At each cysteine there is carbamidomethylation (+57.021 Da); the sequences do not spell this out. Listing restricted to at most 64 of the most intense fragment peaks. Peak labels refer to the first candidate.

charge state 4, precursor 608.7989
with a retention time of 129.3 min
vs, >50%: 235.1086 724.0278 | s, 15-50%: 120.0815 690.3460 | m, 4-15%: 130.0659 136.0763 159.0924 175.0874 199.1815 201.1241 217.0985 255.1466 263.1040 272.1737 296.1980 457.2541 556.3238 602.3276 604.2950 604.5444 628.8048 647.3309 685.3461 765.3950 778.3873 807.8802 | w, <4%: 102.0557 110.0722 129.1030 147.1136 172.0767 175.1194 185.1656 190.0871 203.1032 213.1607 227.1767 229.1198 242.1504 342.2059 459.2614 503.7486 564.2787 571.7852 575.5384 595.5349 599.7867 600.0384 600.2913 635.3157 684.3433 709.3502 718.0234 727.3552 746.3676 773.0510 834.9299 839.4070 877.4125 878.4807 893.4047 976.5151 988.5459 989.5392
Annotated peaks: 175.12 -> y1 | 272.17 -> y2 | 457.25 -> y4 | 556.32 -> y5 | 571.79 -> y10 2+ | 628.80 -> y11 2+ | 685.35 -> y12 2+ | 778.39 -> y13 2+ | 834.93 -> y14 2+ | 647.33 -> y16 3+ | 690.35 -> y17 3+ | 724.03 -> y18 3+ | 773.05 -> y19 3+ | 263.10 -> b2 | 877.41 -> b7 | 255.15 -> y2-NH3 | 235.11 -> a2 | 604.30 -> parent-H2O 4+ | 604.54 -> parent-NH3 4+ | 102.06 -> imm. E | 120.08 -> imm. F | 159.09 -> imm. W
Peptide call: DFTEDRIWLNGREEDVGQPR
Reliability: very strong
Lower-ranked matches: -
Modified residues: none
Formula: C104H158N32O36
Monoisotopic mass: 2431.1516 Da
Mass error: +6.1 ppm
Source protein: Diphosphomevalonate decarboxylase (MVD, P53602)
Neutral mass: 2431.166 Da
Residues whose order the peaks leave open: D5-R6, G11-D15, G17-Q18

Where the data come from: Derived from Homo sapiens. Conditions of this sample: material: cell line; clinical group: cervical cancer; strain: ME180C13. Proteolytic enzyme: trypsin. The technique used to fragment the peptides was HCD.